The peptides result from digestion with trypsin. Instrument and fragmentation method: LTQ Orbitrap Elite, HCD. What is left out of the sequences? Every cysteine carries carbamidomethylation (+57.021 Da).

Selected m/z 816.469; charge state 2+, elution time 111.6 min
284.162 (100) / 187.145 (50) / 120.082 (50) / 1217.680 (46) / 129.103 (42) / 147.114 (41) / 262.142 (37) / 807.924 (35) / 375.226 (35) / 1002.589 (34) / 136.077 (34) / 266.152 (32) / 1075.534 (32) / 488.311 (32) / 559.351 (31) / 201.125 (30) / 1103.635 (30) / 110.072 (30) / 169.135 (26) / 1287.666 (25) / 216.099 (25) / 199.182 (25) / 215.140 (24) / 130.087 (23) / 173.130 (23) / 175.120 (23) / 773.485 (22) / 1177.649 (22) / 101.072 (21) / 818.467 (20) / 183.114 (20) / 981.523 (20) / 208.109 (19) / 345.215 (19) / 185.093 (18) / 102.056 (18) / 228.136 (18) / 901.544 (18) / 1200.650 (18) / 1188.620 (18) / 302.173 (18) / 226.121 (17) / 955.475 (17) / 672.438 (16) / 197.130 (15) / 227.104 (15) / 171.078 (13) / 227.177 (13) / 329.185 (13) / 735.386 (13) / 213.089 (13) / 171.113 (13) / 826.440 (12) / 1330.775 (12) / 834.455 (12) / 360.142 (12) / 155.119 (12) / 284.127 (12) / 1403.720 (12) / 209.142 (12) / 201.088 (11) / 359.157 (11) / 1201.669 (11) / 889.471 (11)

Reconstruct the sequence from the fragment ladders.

Since the precursor at m/z 816.469 has charge 2+, its neutral mass is 1630.923 Da.

y ions in order from the C-terminus, measured from water plus a proton (19.018):
y1 147.114: +128.096 = K
y2 262.142: +115.028 = D
y3 375.226: +113.084 = L/I
y4 488.311: +113.085 = L/I
y5 559.351: +71.040 = A
y6 672.438: +113.087 = L/I
y7 773.485: +101.047 = T
y8 901.544: +128.059 = Q
y9 1002.589: +101.045 = T
y10 1103.635: +101.046 = T
y11 1217.680: +114.045 = N
y12 1330.775: +113.095 = L/I
Intact peptide (MH+) less the final y ion: 301.16 = a gap that this step does not resolve

Series: b; read from: N-terminus; start: a proton (1.007):
b2 201.125: +200.118 = a gap that fits L/I + S, or T + V (order open)
b3 302.173: +101.048 = T

So far the sequence reads {200.118}TLNTTQTLALLDK, with masses in place of the unread parts. Any L could be I.

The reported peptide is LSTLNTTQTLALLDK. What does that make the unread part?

200.118: LS, 200.116 by calculation
Peptide mass: 1630.914 Da (calculated).

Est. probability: 0.99
Explained peaks:
  147.114 y1
  262.142 y2
  375.226 y3
  488.311 y4
  559.351 y5
  672.438 y6
  773.485 y7
  901.544 y8
  1002.589 y9
  1103.635 y10
  1217.680 y11
  1330.775 y12
  201.125 b2
  302.173 b3
  129.103 y1-H2O
  130.087 y1-NH3
  1200.650 y11-NH3
  183.114 b2-H2O
  284.162 b3-H2O
  173.130 a2
  329.185 int. TLN
  101.072 imm. Q